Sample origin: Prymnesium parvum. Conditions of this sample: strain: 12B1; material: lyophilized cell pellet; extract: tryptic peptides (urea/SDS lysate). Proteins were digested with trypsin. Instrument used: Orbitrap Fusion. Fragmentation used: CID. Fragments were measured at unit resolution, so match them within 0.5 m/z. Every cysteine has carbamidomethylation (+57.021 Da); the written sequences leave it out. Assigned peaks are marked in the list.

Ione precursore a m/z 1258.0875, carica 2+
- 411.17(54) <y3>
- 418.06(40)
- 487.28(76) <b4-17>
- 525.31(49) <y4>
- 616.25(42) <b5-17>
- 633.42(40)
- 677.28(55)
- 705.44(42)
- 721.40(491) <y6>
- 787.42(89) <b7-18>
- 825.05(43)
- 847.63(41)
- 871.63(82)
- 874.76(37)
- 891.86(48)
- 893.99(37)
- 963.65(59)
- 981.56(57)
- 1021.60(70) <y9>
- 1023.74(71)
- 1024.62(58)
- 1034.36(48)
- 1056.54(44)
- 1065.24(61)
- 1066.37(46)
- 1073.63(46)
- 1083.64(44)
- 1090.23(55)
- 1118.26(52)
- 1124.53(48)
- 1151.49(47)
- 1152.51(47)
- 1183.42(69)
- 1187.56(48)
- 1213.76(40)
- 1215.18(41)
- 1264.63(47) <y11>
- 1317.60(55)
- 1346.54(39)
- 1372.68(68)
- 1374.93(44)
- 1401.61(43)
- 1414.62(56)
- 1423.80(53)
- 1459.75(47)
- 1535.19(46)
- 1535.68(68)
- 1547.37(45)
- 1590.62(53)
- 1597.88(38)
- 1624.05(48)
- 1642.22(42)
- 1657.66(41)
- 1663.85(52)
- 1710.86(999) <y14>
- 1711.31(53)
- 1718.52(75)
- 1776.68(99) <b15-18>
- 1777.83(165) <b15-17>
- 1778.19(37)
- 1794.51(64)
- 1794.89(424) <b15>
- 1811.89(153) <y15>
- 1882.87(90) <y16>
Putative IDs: {"QDFLEATPYWDQSNVPVNTYK": "90%"}
Modified residues: none
Elemental formula: C115H163N27O37
Monoisotopic mass: 2514.1703 Da
Explained intensity: 53%
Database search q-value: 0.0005
Observed mass: 2514.160 Da
Order not fixed by the main ion series: Q1-E5, P8-W10, D11-Q12, S13-V15, P16-V17, T19-K21